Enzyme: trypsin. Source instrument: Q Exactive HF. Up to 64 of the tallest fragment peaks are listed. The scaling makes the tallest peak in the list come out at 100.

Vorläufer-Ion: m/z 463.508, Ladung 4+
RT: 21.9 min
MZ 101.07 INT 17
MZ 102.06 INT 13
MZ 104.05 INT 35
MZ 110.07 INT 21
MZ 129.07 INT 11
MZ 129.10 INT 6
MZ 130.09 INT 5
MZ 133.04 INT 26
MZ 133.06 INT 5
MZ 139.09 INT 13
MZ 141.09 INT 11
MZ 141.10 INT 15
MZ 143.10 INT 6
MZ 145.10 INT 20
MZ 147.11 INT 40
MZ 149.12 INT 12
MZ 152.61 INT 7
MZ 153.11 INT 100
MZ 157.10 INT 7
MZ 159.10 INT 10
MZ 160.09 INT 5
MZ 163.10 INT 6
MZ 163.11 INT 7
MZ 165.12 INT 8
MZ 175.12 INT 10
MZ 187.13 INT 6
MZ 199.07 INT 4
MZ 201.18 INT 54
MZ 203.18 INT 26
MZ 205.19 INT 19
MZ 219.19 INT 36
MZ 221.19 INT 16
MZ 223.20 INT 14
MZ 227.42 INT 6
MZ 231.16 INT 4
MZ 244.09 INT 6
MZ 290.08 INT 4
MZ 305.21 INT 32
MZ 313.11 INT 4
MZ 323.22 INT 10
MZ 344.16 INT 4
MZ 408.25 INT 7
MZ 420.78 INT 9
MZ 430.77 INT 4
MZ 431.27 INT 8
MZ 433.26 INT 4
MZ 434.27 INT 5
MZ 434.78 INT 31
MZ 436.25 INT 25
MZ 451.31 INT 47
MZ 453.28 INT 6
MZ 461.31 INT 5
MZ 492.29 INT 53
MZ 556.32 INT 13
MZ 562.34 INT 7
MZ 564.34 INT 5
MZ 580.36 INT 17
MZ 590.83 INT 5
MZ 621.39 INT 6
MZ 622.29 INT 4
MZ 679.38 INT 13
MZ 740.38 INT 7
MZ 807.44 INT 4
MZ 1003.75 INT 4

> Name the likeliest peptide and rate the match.
  [iTRAQ8plex]-MK[iTRAQ8plex]DQC[Carbamidomethyl]EK[iTRAQ8plex], probability 99%

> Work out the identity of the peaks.
101.07 (imm(Q)), 102.06 (imm(E)), 104.05 (imm(M)), 133.04 (imm(C(cam))), 305.21 (whole tag), 408.25 (a_1), 434.78 (b_2(2+)), 436.25 (b_1), 451.31 (y_1), 492.29 (b_3(2+)), 556.32 (b_4(2+)), 562.34 (y_2-H2O), 580.36 (y_2), 740.38 (y_3)

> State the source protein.
Clusterin (LOC102182127, A0A452E2Y0), residues 290 to 296 (other genes whose proteins hold it: 1).